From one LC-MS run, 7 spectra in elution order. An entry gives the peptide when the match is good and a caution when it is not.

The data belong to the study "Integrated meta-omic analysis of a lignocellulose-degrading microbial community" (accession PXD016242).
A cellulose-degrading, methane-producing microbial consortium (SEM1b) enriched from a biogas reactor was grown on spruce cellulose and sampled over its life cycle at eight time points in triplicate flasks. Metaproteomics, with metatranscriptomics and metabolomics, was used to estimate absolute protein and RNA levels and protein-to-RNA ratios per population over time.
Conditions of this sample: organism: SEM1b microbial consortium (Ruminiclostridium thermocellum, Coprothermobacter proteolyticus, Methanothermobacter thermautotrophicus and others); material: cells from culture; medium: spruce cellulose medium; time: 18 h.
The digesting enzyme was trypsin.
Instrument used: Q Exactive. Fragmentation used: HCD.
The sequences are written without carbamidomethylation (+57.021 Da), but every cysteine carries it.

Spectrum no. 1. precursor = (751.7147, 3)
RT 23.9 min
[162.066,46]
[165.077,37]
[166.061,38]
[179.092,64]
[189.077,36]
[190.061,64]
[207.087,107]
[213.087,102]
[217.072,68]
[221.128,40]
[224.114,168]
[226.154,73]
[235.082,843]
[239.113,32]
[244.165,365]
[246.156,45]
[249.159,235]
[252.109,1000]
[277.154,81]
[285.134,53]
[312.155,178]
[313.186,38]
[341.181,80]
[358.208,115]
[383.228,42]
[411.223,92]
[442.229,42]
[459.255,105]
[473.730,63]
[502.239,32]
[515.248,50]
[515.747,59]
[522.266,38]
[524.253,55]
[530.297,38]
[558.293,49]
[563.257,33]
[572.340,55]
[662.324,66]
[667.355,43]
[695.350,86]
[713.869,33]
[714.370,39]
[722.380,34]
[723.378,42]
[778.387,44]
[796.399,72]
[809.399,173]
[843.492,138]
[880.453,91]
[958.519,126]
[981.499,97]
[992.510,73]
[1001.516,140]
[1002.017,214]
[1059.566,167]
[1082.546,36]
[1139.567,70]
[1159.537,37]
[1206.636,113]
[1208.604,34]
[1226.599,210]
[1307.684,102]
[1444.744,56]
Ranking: {"NHPDVVFHTFTN[Deamidated]GTLLTNPK": "high, 99%"}
Mods: deamidation on N12
Calculated mass: 2252.1226 Da
Protein's organism: Coprothermobacter proteolyticus
Measured neutral mass: 2252.122 Da
Ion assignments:
244.17	y2
358.21	y3
459.26	y4
572.34	y5
843.49	y8
958.52	y9
1059.57	y10
1206.64	y11
1307.68	y12
1444.74	y13
1001.52	y18(2+)
252.11	b2
563.26	b5
662.32	b6
809.40	b7
473.73	b8(2+)
524.25	b9(2+)
226.15	y2-H2O
341.18	y3-NH3
442.23	y4-NH3
221.13	y4-H2O(2+)
713.87	y13-H2O(2+)
992.51	y18-H2O(2+)
235.08	b2-NH3
515.25	b9-H2O(2+)
224.11	a2
213.09	int PD
239.11	int HT
285.13	int FH
312.16	int PDV
411.22	int PDVV
558.29	int PDVVF
695.35	int PDVVFH
515.75	b9-H2O(2+) isotope
714.37	y13-H2O(2+) isotope
1002.02	y18(2+) isotope

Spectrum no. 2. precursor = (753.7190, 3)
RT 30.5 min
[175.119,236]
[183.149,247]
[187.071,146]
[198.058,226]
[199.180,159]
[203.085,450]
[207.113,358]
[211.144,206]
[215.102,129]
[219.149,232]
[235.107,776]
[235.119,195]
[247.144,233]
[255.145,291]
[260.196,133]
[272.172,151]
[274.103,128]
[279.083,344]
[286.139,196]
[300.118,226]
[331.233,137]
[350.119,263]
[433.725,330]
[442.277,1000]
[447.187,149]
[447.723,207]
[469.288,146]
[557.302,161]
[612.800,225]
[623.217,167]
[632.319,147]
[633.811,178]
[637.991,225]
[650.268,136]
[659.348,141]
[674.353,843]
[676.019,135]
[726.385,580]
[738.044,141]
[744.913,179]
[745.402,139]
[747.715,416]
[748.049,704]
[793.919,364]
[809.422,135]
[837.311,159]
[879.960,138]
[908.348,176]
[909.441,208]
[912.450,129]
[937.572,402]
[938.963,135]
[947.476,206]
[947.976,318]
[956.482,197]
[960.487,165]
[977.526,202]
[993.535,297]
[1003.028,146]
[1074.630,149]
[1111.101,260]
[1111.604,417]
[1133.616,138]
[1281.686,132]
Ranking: {"YALPLIQGESRPPIEDGLPR + a calcium ion in place of two protons (+37.947 Da) (site open)": "low, 40%", "something unlisted": "low, 60%"}
Measured neutral mass: 2258.135 Da
Ion assignments:
175.12	y1
272.17	y2
442.28	y4
557.30	y5
993.54	y9
956.48	y17(2+)
637.99	y17(3+)
235.11	b2
633.81	b11(2+)
909.44	b16(2+)
255.15	y2-NH3
947.48	y17-H2O(2+)
947.98	y17-NH3(2+)
207.11	a2
747.72	prec-H2O(3+)
748.05	prec-NH3(3+)
286.14	int DGL

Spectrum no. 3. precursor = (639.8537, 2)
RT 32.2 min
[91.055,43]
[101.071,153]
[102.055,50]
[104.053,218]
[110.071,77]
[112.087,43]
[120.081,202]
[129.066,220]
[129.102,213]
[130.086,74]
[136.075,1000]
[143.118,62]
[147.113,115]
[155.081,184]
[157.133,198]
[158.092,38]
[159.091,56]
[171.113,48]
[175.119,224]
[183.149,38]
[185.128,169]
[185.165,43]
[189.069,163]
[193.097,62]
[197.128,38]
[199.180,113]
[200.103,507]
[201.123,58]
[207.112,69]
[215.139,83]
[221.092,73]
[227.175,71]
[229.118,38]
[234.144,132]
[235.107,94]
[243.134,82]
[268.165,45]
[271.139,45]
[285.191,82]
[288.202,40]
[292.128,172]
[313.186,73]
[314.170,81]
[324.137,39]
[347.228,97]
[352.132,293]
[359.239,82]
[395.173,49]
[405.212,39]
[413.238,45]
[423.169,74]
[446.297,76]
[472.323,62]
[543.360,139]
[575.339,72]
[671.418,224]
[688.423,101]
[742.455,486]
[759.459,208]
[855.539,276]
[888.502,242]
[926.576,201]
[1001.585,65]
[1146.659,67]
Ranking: {"MGYALAQALALR at M+1": "high, 99%"}
Mods: none
Calculated mass: 1276.6962 Da
Protein's organism: Coprothermobacter proteolyticus
Measured neutral mass: 1277.693 Da (M+1 peak)
Ion assignments:
175.12	y1
288.20	y2
359.24	y3
472.32	y4
543.36	y5
671.42	y6
742.46	y7
855.54	y8
926.58	y9
1146.66	y11
189.07	b2
352.13	b3
423.17	b4
158.09	y1-NH3
324.14	a3
395.17	a4
157.13	int AL-CO
185.13	int AL
193.10	int GY-CO
200.10	int AQ
207.11	int YA-CO
221.09	int GY
235.11	int YA
271.14	int AQA
292.13	int GYA
313.19	int LAQ
405.21	int GYAL
101.07	immonium Q
104.05	immonium M
112.09	immonium R-NH3
136.08	immonium Y

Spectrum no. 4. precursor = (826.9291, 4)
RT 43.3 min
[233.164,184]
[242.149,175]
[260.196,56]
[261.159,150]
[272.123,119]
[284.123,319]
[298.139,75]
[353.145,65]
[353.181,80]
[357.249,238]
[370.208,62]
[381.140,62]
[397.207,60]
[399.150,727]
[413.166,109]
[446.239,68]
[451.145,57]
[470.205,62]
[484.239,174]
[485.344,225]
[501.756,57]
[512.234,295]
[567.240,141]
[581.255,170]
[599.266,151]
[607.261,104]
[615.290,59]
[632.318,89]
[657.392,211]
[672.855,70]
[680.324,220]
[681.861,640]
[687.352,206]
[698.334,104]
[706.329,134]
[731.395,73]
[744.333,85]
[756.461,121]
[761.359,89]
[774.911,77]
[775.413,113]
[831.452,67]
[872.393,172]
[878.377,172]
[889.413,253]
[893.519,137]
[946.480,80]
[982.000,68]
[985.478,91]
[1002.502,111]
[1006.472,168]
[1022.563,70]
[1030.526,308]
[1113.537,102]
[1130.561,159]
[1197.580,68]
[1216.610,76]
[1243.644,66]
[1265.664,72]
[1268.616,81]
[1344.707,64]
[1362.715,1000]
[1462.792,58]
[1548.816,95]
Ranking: {"LFANWEQLQLPADDLSVPGWEHVGDKPLK at M+2": "high, 99%"}
Mods: none
Calculated mass: 3301.6772 Da
Protein's organism: Acetivibrio thermocellus
Measured neutral mass: 3303.687 Da (M+2 peak)
Ion assignments:
260.20	y2
357.25	y3
485.34	y4
657.39	y6
756.46	y7
893.52	y8
1022.56	y9
1265.66	y11
1362.72	y12
681.86	y12(2+)
731.40	y13(2+)
1548.82	y14
774.91	y14(2+)
831.45	y15(2+)
946.48	y17(2+)
982.00	y18(2+)
1030.53	y19(2+)
687.35	y19(3+)
261.16	b2
446.24	b4
632.32	b5
761.36	b6
889.41	b7
1002.50	b8
1130.56	b9
1243.64	b10
1344.71	y12-H2O
672.86	y12-H2O(2+)
615.29	b5-NH3
744.33	b6-NH3
872.39	b7-NH3
985.48	b8-NH3
1113.54	b9-NH3
233.16	a2
242.15	int QL
272.12	int VGD
284.12	int PAD
370.21	int QLQ
397.21	int LPAD
399.15	int PADD
470.21	int PGWE
512.23	int PADDL
599.27	int PADDLS
607.26	int PGWEH
706.33	int PGWEHV
775.41	y14(2+) isotope

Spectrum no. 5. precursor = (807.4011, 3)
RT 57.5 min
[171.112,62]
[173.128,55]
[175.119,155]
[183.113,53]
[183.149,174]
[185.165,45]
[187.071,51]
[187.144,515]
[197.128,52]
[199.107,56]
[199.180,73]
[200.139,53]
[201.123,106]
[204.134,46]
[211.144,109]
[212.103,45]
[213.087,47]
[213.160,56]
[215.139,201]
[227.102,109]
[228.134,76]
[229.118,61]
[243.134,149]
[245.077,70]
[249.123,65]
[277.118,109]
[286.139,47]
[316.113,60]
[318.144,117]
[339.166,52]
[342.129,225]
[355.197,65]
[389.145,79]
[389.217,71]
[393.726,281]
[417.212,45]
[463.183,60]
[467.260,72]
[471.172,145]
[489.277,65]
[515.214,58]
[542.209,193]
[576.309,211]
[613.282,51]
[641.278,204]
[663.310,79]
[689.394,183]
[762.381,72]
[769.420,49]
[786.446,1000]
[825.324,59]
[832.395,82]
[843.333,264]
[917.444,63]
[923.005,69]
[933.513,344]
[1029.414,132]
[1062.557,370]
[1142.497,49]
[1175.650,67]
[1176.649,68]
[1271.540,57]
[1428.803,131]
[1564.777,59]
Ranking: {"TIPEDEAVSDWIEFPLSNLSR at M+2": "fairly high, 90%"}
Mods: none
Calculated mass: 2417.1751 Da
Protein's organism: Coprothermobacter proteolyticus
Measured neutral mass: 2419.181 Da (M+2 peak)
Ion assignments:
175.12	y1
489.28	y4
576.31	y5
689.39	y6
786.45	y7
393.73	y7(2+)
933.51	y8
467.26	y8(2+)
1062.56	y9
1175.65	y10
215.14	b2
769.42	y7-NH3
197.13	b2-H2O
187.14	a2
171.11	int AV
173.13	int LS-CO
183.11	int LS-H2O
183.15	int IP-CO
199.11	int PE-CO
200.14	int NL-CO
201.12	int LS
211.14	int IP
227.10	int PE
228.13	int NL
243.13	int IE
245.08	int ED
249.12	int EF-CO
277.12	int EF
316.11	int DEA
342.13	int PED
389.15	int SDW
471.17	int PEDE
542.21	int PEDEA
641.28	int PEDEAV
1176.65	y10 isotope

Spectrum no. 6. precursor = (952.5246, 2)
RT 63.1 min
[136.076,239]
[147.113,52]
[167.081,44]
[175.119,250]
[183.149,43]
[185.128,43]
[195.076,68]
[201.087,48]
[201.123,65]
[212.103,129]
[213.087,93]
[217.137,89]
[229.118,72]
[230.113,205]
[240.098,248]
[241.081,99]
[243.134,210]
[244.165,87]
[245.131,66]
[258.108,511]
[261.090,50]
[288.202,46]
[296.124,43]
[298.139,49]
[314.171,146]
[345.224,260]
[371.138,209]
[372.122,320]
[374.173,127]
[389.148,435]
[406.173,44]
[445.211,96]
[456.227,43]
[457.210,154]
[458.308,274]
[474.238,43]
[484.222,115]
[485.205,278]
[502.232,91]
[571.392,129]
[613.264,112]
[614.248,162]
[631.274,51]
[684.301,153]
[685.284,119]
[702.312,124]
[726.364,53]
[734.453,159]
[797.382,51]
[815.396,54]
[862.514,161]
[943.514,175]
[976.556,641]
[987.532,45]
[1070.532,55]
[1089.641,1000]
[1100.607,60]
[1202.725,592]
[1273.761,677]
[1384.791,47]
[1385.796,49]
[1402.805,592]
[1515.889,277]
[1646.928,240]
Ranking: {"QEMLEAILNQYILGVR[Methyl]": "very low, 35%", "something unlisted": "medium, 65%"}
Measured neutral mass: 1903.035 Da
Ion assignments:
288.20	y2
345.22	y3
458.31	y4
571.39	y5
734.45	y6
862.51	y7
976.56	y8
1089.64	y9
1202.73	y10
1273.76	y11
1402.81	y12
1515.89	y13
1646.93	y14
258.11	b2
389.15	b3
502.23	b4
631.27	b5
702.31	b6
815.40	b7
1384.79	y12-H2O
240.10	b2-H2O
241.08	b2-NH3
371.14	b3-H2O
372.12	b3-NH3
484.22	b4-H2O
485.21	b4-NH3
613.26	b5-H2O
614.25	b5-NH3
684.30	b6-H2O
685.28	b6-NH3
797.38	b7-H2O
230.11	a2
474.24	a4
943.51	prec-H2O(2+)
185.13	int AI
201.09	int EA
217.14	int ML-CO
243.13	int LE
245.13	int ML
261.09	int EM
314.17	int LEA
374.17	int EML
406.17	int NQY
445.21	int MLEA
136.08	immonium Y
1385.80	y12-H2O isotope

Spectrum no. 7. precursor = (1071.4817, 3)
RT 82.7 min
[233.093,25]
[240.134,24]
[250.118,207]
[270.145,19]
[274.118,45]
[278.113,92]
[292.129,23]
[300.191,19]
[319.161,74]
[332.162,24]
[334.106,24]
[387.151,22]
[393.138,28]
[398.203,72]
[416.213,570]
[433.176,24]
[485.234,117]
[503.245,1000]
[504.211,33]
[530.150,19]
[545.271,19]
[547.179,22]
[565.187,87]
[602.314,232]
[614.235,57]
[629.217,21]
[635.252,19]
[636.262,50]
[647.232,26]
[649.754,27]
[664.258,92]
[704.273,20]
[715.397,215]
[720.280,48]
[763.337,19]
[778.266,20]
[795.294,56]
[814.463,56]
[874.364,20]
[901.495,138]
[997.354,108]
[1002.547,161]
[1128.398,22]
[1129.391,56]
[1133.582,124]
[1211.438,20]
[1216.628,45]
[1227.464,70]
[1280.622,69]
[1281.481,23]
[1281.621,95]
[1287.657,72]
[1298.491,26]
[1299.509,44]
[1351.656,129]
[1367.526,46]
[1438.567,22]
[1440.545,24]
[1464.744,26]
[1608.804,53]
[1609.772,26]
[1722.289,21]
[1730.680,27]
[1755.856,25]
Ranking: {"NYDGDVMSDMVASAFGSLAM[Oxidation]MTSVLVSPDGK at M+1": "high, 98%"}
Mods: oxidation on M20
Calculated mass: 3210.4229 Da
Protein's organism: Acetivibrio thermocellus
Measured neutral mass: 3211.423 Da (M+1 peak)
Ion assignments:
319.16	y3
416.21	y4
503.25	y5
602.31	y6
715.40	y7
814.46	y8
901.50	y9
1002.55	y10
1133.58	y11
1280.62	y12
1351.66	y13
1464.74	y14
1608.80	y16
1755.86	y17
278.11	b2
393.14	b3
565.19	b5
664.26	b6
795.29	b7
997.35	b9
1128.40	b10
1227.46	b11
1298.49	b12
398.20	y4-H2O
485.23	y5-H2O
1216.63	y12-CH4SO
1287.66	y13-CH4SO
547.18	b5-H2O
647.23	b6-NH3
778.27	b7-NH3
1281.48	b12-NH3
1367.53	b13-H2O
1438.57	b14-H2O
1730.68	b17-NH3
250.12	a2
636.26	a6
233.09	int MT
274.12	int FGS-H2O
292.13	int FGS
300.19	int SVL
332.16	int LAM[Oxidation]
334.11	int MSD
387.15	int DGDV
433.18	int DVMS
1281.62	y12 isotope